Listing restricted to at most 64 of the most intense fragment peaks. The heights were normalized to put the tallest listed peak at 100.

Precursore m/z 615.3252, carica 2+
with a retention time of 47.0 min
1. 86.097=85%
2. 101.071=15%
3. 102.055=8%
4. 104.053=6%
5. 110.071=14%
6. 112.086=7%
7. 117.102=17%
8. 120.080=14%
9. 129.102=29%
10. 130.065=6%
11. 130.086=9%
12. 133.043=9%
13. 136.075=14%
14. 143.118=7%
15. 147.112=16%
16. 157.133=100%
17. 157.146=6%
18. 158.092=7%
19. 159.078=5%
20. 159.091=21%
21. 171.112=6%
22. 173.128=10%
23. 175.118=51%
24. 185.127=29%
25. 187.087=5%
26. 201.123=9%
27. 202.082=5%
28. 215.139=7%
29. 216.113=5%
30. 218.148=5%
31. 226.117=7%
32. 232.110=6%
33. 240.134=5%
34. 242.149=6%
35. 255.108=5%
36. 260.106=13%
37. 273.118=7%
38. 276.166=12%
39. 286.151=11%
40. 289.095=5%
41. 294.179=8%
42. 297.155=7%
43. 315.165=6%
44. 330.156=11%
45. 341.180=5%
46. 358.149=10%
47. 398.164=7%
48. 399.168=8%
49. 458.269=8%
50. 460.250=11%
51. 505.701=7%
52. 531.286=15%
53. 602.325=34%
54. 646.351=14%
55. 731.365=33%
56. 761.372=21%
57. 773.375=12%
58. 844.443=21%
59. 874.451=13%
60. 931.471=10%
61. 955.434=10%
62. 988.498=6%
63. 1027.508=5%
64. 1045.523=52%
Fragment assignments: imm L/I (86.10) | imm E (102.06) | imm R-17 (112.09) | internal-LG-28 (143.12) | a2 (157.13) | y1-17 (158.09) | internal-LG (171.11) | internal-SL-28 (173.13) | y1 (175.12) | b2 (185.13) | internal-SL (201.12) | internal-GGS (202.08) | b3 (242.15) | y2-17 (273.12) | internal-LGGS (315.17) | y4 (460.25) | y5 (531.29) | y6 (602.33) | y7 (731.37) | y8 (844.44) | y9 (931.47) | y10 (988.50) | y11-18 (1027.51) | y11 (1045.52)
Top hit: ALGGSLEAAGIDR
P(correct): 99%
Other contenders: none
Formula: C51H88N16O19; Precursor mass error: -4.3 ppm; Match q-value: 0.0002; Source protein: Putative Universal stress protein UspA (Modular protein) (NITMOv2_0498, A0A0K2G7V8); Residues: 403-415; Organism: Nitrospira moscoviensis; Order taken from the database: A1-L2, G10-D12

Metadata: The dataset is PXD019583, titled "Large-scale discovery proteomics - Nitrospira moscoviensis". The sample was sourced from Nitrospira moscoviensis. Sample details: run type: fraction series; strain: M-1; genome: NZ_CP011801.1; material: cells; medium: NOB mineral salts medium with nitrite; setting: membrane bioreactor, steady state; extract: soluble protein fraction, high pH reversed-phase fractionated; fraction: high pH fraction 3. Protease used: trypsin. Data acquired on Q Exactive.